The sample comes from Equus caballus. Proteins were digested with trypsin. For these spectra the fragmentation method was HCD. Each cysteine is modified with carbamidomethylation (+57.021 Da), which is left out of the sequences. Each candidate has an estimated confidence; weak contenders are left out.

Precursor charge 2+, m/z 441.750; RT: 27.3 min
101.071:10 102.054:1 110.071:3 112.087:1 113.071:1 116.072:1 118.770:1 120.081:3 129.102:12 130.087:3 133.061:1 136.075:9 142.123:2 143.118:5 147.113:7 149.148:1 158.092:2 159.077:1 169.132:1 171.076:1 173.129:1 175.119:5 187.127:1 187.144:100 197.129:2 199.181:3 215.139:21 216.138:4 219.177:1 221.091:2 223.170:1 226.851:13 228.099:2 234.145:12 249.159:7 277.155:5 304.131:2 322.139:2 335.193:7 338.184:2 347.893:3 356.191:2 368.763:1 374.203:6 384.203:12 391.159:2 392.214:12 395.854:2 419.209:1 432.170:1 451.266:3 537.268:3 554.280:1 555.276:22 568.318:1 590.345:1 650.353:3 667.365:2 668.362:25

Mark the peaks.
m/z 147.113: y1
m/z 335.193: y3
m/z 392.214: y4
m/z 555.276: y5
m/z 668.362: y6
m/z 215.139: b2
m/z 129.102: y1-H2O
m/z 130.087: y1-NH3
m/z 374.203: y4-H2O
m/z 537.268: y5-H2O
m/z 650.353: y6-H2O
m/z 197.129: b2-H2O
m/z 187.144: a2
m/z 221.091: internal YG
m/z 249.159: internal IY-CO
m/z 277.155: internal IY
m/z 136.075: imm. Y

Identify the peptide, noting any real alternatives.
TLIYGSTK
Reliability: high, 98%
Alternatives: none found

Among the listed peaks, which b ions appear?
b2.

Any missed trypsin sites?
There are none.

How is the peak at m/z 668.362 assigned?
It is y6 at m/z 668.362: the last 6 residues (IYGSTK), charge 1+.

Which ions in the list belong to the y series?
y1, y3, y4, y5 and y6.